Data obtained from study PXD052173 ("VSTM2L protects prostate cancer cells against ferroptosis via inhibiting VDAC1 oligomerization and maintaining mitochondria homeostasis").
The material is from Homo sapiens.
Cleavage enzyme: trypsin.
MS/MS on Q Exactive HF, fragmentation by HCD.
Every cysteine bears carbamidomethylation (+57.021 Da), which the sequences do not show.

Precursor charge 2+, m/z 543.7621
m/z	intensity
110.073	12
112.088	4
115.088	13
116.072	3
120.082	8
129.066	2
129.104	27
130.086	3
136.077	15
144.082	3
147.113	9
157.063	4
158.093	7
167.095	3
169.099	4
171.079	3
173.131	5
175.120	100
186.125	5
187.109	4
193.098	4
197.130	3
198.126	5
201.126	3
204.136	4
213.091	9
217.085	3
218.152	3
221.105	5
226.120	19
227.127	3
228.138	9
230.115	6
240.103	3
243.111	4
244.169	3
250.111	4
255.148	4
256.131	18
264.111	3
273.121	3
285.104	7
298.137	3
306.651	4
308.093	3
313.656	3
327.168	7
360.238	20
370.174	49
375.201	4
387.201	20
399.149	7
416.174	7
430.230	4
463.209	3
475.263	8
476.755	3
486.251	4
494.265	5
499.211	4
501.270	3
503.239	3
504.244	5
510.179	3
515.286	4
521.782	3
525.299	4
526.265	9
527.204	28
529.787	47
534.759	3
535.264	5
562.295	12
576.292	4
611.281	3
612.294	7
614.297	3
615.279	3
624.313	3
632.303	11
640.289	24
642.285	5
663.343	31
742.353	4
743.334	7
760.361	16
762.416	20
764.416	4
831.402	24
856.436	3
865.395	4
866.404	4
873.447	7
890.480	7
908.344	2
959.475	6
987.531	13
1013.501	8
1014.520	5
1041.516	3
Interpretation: [+27.9949]-QVAQQEAER
Confidence in the match: 90%
Mods: formylation on the N-terminus
Formula: C43H71N15O18
Precursor mass error: -0.5 ppm
Intensity explained: 27%
Bond coverage: 7 of 8
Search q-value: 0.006
Protein: Prohibitin 1 (PHB1, P35232)
Residues: 187-195
Taxon: Homo sapiens
Neutral mass: 1085.510 Da
Ion assignments: 175.120 -> y1; 375.201 -> y3; 504.244 -> y4; 632.303 -> y5; 760.361 -> y6; 831.402 -> y7; 157.063 -> b1; 256.131 -> b2; 327.168 -> b3; 158.093 -> y1-NH3; 614.297 -> y5-H2O; 615.279 -> y5-NH3; 742.353 -> y6-H2O; 743.334 -> y6-NH3; 129.066 -> a1; 228.138 -> a2; 534.759 -> parent-H2O++; 112.088 -> immonium R-NH3